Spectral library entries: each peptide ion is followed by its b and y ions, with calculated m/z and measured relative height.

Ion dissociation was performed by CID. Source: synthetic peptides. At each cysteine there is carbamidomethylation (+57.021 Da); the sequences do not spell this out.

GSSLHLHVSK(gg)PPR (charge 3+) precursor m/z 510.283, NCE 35
145.061:1 [b2]
175.119:9 [y1]
185.116:6 [y3 2+]
232.093:3 [b3]
272.172:6 [y2]
306.185:16 [y4 2+]
345.177:3 [b4]
349.701:19 [y5 2+]
366.693:27 [b7 2+]
369.224:74 [y3]
399.235:37 [y6 2+]
416.227:54 [b8 2+]
459.743:23 [b9 2+]
467.764:29 [y7 2+]
482.236:30 [b5]
524.307:27 [y8 2+]
580.812:40 [b10 2+]
592.836:100 [y9 2+]
595.320:11 [b6]
611.362:19 [y4]
629.339:4 [b11 2+]
649.378:39 [y10 2+]
692.894:84 [y11 2+]
698.394:79 [y5]
732.379:31 [b7]
736.410:3 [y12 2+]
797.463:23 [y6]
831.447:10 [b8]
918.479:3 [b9]
934.522:6 [y7]
1047.606:1 [y8]

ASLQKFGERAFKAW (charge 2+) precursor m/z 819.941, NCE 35
276.134:3 [y2]
400.219:7 [b4]
404.229:10 [y3]
482.754:3 [y8 2+]
509.277:3 [b9 2+]
528.314:3 [b5]
551.298:4 [y4]
556.288:1 [y9 2+]
618.330:12 [b11 2+]
620.335:6 [y10 2+]
622.335:4 [y5]
675.382:29 [b6]
682.378:99 [b12 2+]
684.365:7 [y11 2+]
717.896:100 [b13 2+]
732.404:6 [b7]
740.907:16 [y12 2+]
778.436:22 [y6]
784.423:6 [y13 2+]
861.446:7 [b8]
907.478:10 [y7]
964.500:62 [y8]
1017.548:12 [b9]
1088.585:13 [b10]
1111.568:74 [y9]
1235.653:29 [b11]
1239.663:25 [y10]
1363.748:4 [b12]
1367.722:4 [y11]

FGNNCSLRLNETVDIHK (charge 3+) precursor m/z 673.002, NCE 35
205.097:4 [b2]
284.172:12 [y2]
306.179:3 [y5 2+]
319.140:7 [b3]
356.703:5 [y6 2+]
397.256:49 [y3]
421.224:7 [y7 2+]
433.183:17 [b4]
475.219:14 [b8 2+]
478.246:9 [y8 2+]
512.283:33 [y4]
531.761:21 [b9 2+]
534.788:12 [y9 2+]
588.783:30 [b10 2+]
593.214:25 [b5]
611.351:29 [y5]
612.838:63 [y10 2+]
653.304:32 [b11 2+]
703.828:38 [b12 2+]
712.399:91 [y6]
753.362:8 [b13 2+]
793.330:84 [b7]
810.875:71 [b14 2+]
841.441:70 [y7]
849.933:71 [y14 2+]
867.417:9 [b15 2+]
906.955:62 [y15 2+]
935.947:100 [b16 2+]
949.431:7 [b8]
955.484:22 [y8]
1062.515:5 [b9]
1068.568:12 [y9]
1176.558:5 [b10]
1620.744:1 [b14]

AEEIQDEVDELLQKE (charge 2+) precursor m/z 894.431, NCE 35
276.155:21 [y2]
330.130:22 [b3]
404.214:28 [y3]
443.214:28 [b4]
487.264:3 [y8 2+]
517.298:74 [y4]
551.785:5 [y9 2+]
571.272:20 [b5]
609.298:4 [y10 2+]
630.382:52 [y5]
673.328:26 [y11 2+]
686.299:24 [b6]
729.870:34 [y12 2+]
759.425:46 [y6]
794.391:30 [y13 2+]
815.342:41 [b7]
820.904:100 [b14 2+]
858.912:24 [y14 2+]
874.452:89 [y7]
914.410:42 [b8]
973.520:43 [y8]
1029.437:33 [b9]
1102.563:37 [y9]
1158.480:42 [b10]
1217.590:72 [y10]
1271.564:83 [b11]
1345.648:57 [y11]
1384.648:68 [b12]
1458.732:17 [y12]
1512.706:64 [b13]
1587.775:5 [y13]
1640.801:1 [b14]

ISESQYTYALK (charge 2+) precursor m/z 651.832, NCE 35
201.123:7 [b2]
260.197:12 [y2]
330.166:2 [b3]
331.234:12 [y3]
417.198:7 [b4]
487.253:7 [y8 2+]
494.297:31 [y4]
545.257:19 [b5]
551.774:10 [y9 2+]
595.345:74 [y5]
708.320:14 [b6]
758.408:100 [y6]
809.368:24 [b7]
886.467:40 [y7]
972.431:7 [b8]
973.499:71 [y8]
1043.468:12 [b9]
1102.542:57 [y9]
1156.552:24 [b10]
1189.573:36 [y10]

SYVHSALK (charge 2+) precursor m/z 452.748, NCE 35
147.113:4 [y1]
251.103:45 [b2]
260.197:3 [y2]
278.166:4 [y5 2+]
327.700:43 [y6 2+]
331.234:3 [y3]
350.171:9 [b3]
409.232:13 [y7 2+]
418.266:21 [y4]
487.230:12 [b4]
555.325:63 [y5]
574.262:3 [b5]
645.299:26 [b6]
654.393:100 [y6]
758.383:18 [b7]
817.457:2 [y7]

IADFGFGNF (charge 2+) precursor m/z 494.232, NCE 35
166.086:35 [y1]
280.129:9 [y2]
300.155:9 [b3]
337.151:75 [y3]
447.224:14 [b4]
484.219:54 [y4]
504.245:10 [b5]
541.241:22 [y5]
651.314:100 [b6]
688.309:13 [y6]
708.335:4 [b7]
803.336:6 [y7]
822.378:47 [b8]
874.373:1 [y8]

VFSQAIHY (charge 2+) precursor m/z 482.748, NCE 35
182.081:7 [y1]
247.144:31 [b2]
319.140:13 [y2]
334.176:5 [b3]
359.680:3 [y6 2+]
392.211:10 [b7 2+]
432.224:8 [y3]
433.214:7 [y7 2+]
462.235:3 [b4]
503.261:10 [y4]
533.272:5 [b5]
631.320:7 [y5]
646.356:7 [b6]
718.352:100 [y6]
783.415:5 [b7]
865.420:7 [y7]

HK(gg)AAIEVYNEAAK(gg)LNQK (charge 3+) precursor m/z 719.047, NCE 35
226.124:6 [b3 2+]
251.653:3 [y4 2+]
261.643:6 [b4 2+]
275.171:5 [y2]
318.185:3 [b5 2+]
372.722:7 [y5 2+]
380.204:10 [b2]
382.706:3 [b6 2+]
389.214:51 [y3]
408.240:6 [y6 2+]
432.240:15 [b7 2+]
443.759:8 [y7 2+]
451.241:6 [b3]
502.298:62 [y4]
508.280:8 [y8 2+]
513.772:13 [b8 2+]
522.278:72 [b4]
565.302:12 [y9 2+]
570.793:18 [b9 2+]
635.362:100 [b5]
646.833:27 [y10 2+]
670.833:44 [b11 2+]
696.367:26 [y11 2+]
706.352:19 [b12 2+]
744.436:63 [y5]
760.889:9 [y12 2+]
764.405:32 [b6]
815.473:72 [y6]
817.431:19 [y13 2+]
827.421:34 [b13 2+]
852.949:6 [y14 2+]
863.473:58 [b7]
883.963:58 [b14 2+]
886.510:92 [y7]
888.468:22 [y15 2+]
940.984:54 [b15 2+]
1005.014:41 [b16 2+]
1009.537:15 [y16 2+]
1015.553:25 [y8]
1026.537:32 [b8]
1129.596:21 [y9]
1140.580:7 [b9]
1269.622:9 [b10]
1292.659:8 [y10]
1340.659:5 [b11]
1391.728:1 [y11]
1411.696:6 [b12]

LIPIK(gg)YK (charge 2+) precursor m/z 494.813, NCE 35
227.175:12 [b2]
381.729:100 [y5 2+]
437.312:1 [b4]
552.314:1 [y3]
762.451:45 [y5]